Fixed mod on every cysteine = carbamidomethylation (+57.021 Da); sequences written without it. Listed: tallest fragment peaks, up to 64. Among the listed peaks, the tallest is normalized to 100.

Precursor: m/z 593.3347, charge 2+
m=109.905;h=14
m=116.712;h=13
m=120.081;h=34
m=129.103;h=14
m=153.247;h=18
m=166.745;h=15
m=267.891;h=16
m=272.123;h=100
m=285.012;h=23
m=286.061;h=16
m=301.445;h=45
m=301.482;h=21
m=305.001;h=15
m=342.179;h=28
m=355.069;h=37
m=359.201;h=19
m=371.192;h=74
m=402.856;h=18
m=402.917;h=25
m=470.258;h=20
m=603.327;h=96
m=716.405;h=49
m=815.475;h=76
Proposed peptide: [Carbamyl]-DLVVLPFPSR (confidence 85%)
Modified residues: carbamylation on the N-terminus
Precursor error: -0.4 ppm
Cleavages seen: 5 of 9
Order taken from the database: D1-L2, P6-F7, P8-R10
Assigned peaks: 120.081 F immonium | 272.123 b2 | 342.179 y3-NH3 | 359.201 y3 | 371.192 b3 | 470.258 b4 | 603.327 y5 | 716.405 y6 | 815.475 y7

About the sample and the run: The material is from Sus scrofa domesticus. For digestion, trypsin was used. MS2 spectra: HCD, acquired on Q Exactive HF.